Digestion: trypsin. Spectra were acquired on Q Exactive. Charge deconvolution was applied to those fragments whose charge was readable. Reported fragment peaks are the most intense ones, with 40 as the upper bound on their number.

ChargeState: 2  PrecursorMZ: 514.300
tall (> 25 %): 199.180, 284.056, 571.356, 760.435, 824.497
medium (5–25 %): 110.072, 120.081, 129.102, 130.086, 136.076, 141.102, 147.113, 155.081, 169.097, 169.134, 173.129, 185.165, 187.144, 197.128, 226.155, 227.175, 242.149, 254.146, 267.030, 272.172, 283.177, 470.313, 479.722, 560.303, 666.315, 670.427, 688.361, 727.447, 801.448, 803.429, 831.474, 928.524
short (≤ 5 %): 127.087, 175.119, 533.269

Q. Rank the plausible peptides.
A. VPAPLQQFK, 99%

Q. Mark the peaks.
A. 120.081 imm F | 129.102 y1-H2O | 130.086 y1-NH3 | 147.113 y1 | 169.134 a2 | 197.128 b2 | 533.269 y4-NH3 | 760.435 y6 | 831.474 y7 | 928.524 y8

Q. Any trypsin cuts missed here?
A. Missed sites: 0.

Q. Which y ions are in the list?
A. y1, y6, y7 and y8.